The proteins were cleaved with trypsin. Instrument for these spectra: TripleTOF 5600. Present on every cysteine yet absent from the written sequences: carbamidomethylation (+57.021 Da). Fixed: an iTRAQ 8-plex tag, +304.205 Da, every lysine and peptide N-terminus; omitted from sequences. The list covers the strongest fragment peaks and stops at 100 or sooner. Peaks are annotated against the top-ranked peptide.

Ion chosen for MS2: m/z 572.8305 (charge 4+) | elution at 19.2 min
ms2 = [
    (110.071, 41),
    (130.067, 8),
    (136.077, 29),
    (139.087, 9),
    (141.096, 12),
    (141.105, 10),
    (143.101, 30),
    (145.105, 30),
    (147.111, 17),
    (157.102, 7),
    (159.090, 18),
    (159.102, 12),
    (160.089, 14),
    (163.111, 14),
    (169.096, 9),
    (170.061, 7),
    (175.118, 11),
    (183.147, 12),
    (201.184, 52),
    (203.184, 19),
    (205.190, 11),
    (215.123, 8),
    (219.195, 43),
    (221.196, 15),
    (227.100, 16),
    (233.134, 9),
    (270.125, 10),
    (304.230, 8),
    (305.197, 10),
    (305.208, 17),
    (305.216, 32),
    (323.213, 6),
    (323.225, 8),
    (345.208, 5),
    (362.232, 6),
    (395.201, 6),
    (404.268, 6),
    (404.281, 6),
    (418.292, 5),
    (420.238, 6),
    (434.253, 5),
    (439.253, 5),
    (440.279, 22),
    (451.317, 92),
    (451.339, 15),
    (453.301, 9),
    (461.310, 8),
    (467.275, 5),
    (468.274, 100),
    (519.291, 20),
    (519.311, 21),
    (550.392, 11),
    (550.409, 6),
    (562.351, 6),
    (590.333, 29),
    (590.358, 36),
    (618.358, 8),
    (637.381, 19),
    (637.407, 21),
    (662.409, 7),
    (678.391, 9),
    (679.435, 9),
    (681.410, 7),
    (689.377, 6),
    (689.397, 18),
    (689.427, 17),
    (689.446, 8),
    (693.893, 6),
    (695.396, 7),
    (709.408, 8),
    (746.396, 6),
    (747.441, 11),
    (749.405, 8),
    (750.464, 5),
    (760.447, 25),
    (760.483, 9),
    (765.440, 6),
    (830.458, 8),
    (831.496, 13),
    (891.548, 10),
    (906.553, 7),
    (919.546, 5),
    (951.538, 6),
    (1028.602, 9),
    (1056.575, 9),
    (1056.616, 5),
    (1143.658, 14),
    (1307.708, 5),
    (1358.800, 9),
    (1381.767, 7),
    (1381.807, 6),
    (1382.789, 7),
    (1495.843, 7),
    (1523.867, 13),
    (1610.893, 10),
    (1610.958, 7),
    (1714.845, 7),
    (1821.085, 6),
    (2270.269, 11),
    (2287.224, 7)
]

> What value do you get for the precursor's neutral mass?
The calculation (m/z − 1.00728) × 4 returns 2287.293 Da.

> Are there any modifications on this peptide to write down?
No, none.

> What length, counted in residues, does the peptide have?
Peptide length = 13 residues.

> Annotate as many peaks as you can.
y1 (451.317), y2 (637.407), y3 (765.440), y8 (1382.789), y9^2 (749.405), y10 (1610.893), b1 (468.274), b9^2 (693.893), b10 (1523.867), y3-18 (747.441), a1 (440.279), int. PILD (439.253), immonium H (110.071), immonium Y (136.077), immonium W (159.090)

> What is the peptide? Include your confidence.
* YPILDNRPIHQWK [99%]

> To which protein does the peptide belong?
SAP domain-containing protein (Ahy_A10g050154, A0A445B8P8), residues 6 to 18; number of other genes with the same peptide: 1.

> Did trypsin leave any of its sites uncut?
Count: 0.